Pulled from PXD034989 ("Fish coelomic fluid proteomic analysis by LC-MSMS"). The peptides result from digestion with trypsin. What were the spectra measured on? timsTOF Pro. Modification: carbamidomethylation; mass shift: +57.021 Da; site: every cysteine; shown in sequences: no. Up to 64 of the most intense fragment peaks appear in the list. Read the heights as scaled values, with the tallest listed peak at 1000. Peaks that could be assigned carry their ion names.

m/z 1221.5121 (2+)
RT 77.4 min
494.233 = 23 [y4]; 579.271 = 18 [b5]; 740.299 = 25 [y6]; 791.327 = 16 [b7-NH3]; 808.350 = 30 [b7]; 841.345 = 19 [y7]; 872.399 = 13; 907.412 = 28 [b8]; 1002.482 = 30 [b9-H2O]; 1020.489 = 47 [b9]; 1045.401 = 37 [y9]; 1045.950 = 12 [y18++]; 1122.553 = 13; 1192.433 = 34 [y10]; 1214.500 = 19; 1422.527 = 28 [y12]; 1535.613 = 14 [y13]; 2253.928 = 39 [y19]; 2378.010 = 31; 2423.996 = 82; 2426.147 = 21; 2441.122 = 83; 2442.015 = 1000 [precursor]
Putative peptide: TSYNLNDVLTEM[Oxidation]GM[Oxidation]TDMFGDR
Probability: 0.99
Modified residues: oxidation on M12 and oxidation on M14 | Elemental formula: C100H156N26O39S3 | Theoretical neutral mass: 2441.0185 Da | Bonds covered: 11 of 20 | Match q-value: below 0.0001 | Source protein: Thyroxine-binding globulin (LOC116062600, A0A8D0A8G9) | Location: 330-350 | Stretches of unproven order: T1-S2, N4-L5, N6-D7, T10-E11, G13-M14, D16-M17, F18-R21